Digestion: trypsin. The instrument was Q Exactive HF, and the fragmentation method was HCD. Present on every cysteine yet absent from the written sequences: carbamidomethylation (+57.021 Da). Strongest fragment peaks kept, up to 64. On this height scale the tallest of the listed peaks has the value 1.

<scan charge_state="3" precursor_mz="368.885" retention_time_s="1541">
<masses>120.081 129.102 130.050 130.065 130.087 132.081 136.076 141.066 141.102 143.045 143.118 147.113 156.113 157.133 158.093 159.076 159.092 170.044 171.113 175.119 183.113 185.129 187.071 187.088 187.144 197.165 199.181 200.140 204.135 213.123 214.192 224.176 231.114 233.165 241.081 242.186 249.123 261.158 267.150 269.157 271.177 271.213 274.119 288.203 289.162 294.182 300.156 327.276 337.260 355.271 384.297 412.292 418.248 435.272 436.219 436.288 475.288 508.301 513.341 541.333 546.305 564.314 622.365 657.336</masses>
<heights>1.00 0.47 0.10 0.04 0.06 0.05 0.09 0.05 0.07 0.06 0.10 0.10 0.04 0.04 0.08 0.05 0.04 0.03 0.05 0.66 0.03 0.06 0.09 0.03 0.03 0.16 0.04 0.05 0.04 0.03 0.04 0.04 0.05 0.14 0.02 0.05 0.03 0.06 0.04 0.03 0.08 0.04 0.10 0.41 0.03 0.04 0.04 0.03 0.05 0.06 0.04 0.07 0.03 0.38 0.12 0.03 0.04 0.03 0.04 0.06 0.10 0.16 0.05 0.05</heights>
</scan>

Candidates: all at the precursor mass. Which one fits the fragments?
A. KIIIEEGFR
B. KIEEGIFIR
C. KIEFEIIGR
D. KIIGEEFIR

Choice D (KIIGEEFIR).

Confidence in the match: high, 99%
Marked peaks: 120.081 imm(F) | 143.118 int. IG-CO | 158.093 y1-NH3 | 159.076 int. GE-CO | 171.113 int. IG | 175.119 y1 | 187.071 int. GE | 214.192 a2 | 224.176 b2-H2O | 233.165 int. FI-CO | 242.186 b2 | 261.158 int. FI | 271.177 y2-NH3 | 288.203 y2 | 300.156 int. IGE | 327.276 a3 | 337.260 b3-H2O | 355.271 b3 | 384.297 a4 | 412.292 b4 | 418.248 y3-NH3 | 435.272 y3 | 513.341 a5 | 541.333 b5 | 546.305 y4-H2O | 564.314 y4